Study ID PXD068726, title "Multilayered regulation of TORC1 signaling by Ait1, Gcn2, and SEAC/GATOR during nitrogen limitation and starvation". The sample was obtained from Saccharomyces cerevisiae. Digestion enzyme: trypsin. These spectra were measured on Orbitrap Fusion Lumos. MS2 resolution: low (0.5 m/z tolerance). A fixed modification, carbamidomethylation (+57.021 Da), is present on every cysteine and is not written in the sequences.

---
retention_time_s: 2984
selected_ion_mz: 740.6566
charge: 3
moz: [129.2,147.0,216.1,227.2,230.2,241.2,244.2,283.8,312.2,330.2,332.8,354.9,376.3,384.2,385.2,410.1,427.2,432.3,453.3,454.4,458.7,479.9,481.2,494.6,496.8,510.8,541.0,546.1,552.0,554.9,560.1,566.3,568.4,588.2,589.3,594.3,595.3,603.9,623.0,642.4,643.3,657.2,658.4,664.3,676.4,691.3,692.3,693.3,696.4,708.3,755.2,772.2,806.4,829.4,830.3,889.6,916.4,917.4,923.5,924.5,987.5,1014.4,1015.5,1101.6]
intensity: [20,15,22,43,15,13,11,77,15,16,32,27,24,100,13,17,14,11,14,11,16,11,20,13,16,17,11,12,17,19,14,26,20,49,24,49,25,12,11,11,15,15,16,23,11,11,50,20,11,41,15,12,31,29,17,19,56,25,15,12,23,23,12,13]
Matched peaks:
mz,ion
147.0,y1 +K
376.3,y3 +TK
588.2,y5 +PD
755.2,y6 +S[+79.9663]
1014.4,y9 +SGD
244.2,b2 +RS
692.3,b6
806.4,b7 +N
568.4,b10^2 +TNN
603.9,b11^2 +A
829.4,y8-H3PO4
916.4,y9-H3PO4
987.5,y10-H3PO4
1101.6,y11-H3PO4
384.2,b4-H3PO4
481.2,b5-H3PO4
241.2,b5-H3PO4^2
594.3,b6-H3PO4
354.9,b7-H3PO4^2
554.9,b11-H3PO4^2
216.1,a2
129.2,a1 or y1-H2O
657.2,y12^2 or y6-H3PO4
772.2,y7-H3PO4 or y15-H3PO4^2
708.3,p-H3PO4^3
385.2,b4-H3PO4 M+1
589.3,y5 M+1
595.3,b6-H3PO4 M+1
693.3,b6 M+1
830.3,y8-H3PO4 M+1
917.4,y9-H3PO4 M+1
1015.5,y9 M+1
Peptide call: RSAS[+79.9663]PINTNNASGDS[+79.9663]PDTKK (confidence 95%)
Modifications: phosphorylation on S4 and phosphorylation on S15 | Chemical formula: C82H140N28O40P2 | Calculated mass: 2218.9257 Da | Precursor mass error: +10.0 ppm | Share of listed intensity explained: 60% | Bond coverage: 9 of 19 | Protein match: Oleate-activated transcription factor 1 (OAF1, P39720) | Protein's organism: Saccharomyces cerevisiae | Observed mass: 2218.948 Da | Order not shown by the fragments: R1-S2, A3-I6, T8-N10, S12-D14, P16-D17, T18-K19